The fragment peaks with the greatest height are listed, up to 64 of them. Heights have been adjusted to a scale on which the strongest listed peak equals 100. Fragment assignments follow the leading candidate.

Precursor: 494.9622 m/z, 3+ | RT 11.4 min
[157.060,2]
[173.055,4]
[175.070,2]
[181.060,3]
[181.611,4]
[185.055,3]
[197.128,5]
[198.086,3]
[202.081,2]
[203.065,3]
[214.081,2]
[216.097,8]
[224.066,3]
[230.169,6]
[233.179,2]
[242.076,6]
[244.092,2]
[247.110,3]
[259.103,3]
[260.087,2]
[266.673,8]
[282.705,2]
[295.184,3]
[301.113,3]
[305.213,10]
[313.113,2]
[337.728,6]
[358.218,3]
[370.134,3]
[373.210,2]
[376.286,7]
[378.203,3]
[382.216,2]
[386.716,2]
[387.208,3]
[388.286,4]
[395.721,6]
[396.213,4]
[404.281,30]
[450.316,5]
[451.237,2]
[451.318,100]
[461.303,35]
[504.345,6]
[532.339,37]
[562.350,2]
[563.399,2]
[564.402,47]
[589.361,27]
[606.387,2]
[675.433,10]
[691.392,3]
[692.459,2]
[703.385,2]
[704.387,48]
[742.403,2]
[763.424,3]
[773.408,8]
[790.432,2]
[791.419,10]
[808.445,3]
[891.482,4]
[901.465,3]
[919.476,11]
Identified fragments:
m/z 451.318: y1
m/z 564.402: y2
m/z 282.705: y2 2+
m/z 692.459: y3
m/z 404.281: b1
m/z 461.303: b2
m/z 532.339: b3
m/z 589.361: b4
m/z 704.387: b5
m/z 791.419: b6
m/z 919.476: b7
m/z 675.433: y3-NH3
m/z 773.408: b6-H2O
m/z 901.465: b7-H2O
m/z 376.286: a1
m/z 504.345: a3
m/z 763.424: a6
m/z 891.482: a7
m/z 173.055: int(GD)
m/z 175.070: int(DS-CO)
m/z 185.055: int(DS-H2O)
m/z 198.086: int(SQ-H2O)
m/z 203.065: int(DS)
m/z 216.097: int(SQ)
m/z 242.076: int(GDS-H2O)
m/z 244.092: int(AGD)
m/z 260.087: int(GDS)
m/z 301.113: int(GAGD)
m/z 305.213: cleaved tag
Candidates: {"[TMTpro]-VGAGDSQLK[TMTpro]": "very high"}
Protein's organism: Homo sapiens | Neutral mass: 1481.865 Da | Order not shown by the fragments: none

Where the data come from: Source organism: Homo sapiens. Cleaved with trypsin. Acquisition: HCD on Orbitrap Eclipse.